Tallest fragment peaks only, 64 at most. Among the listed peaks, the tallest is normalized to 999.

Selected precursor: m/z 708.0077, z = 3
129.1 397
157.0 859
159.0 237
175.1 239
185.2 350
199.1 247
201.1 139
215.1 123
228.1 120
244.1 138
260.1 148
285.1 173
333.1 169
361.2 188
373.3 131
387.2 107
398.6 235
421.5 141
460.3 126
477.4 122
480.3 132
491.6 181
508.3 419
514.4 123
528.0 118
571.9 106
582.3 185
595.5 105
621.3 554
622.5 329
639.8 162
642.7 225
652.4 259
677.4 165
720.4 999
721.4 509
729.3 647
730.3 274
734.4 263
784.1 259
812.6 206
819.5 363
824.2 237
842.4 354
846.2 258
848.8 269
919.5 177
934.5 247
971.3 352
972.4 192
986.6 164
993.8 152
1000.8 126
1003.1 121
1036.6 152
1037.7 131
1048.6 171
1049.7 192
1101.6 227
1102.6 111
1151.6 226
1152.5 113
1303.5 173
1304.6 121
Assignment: HFIDSELECNDVVLFWR
Certainty: secure
Error: +1.1 ppm
Measured neutral mass: 2121.001 Da
Order not shown by the fragments: H1-F2, I3-E6
Fragment assignments: y1+ at 175.1 | y2+ at 361.2 | y3+ at 508.3 | y4+ at 621.3 | y5+ at 720.4 | y6+ at 819.5 | y7+ at 934.5 | y8+ at 1048.6 | y9+ at 1151.6 | y15++ at 919.5 | b2+ at 285.1 | b6+ at 729.3 | b7+ at 842.4 | b8+ at 971.3 | b11+ at 1303.5 | b11++ at 652.4 | b5-H2O+ at 582.3 | b8-H2O++ at 477.4 | immonium W at 159.0 | y5+ iso1 at 721.4 | b6+ iso1 at 730.3 | b8+ iso1 at 972.4 | y9+ iso1 at 1152.5 | b11+ iso1 at 1304.6

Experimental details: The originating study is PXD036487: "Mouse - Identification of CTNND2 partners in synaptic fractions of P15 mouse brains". This sample is of Mus musculus origin. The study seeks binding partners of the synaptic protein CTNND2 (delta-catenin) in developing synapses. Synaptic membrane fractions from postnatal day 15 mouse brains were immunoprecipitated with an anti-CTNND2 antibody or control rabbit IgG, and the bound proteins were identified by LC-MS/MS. Sample details: strain: Swiss; material: brain synaptic membrane fraction; time: postnatal day 15. The enzyme used for digestion was trypsin. MS/MS on Orbitrap Fusion, fragmentation by HCD. Fragment tolerance: 0.5 m/z.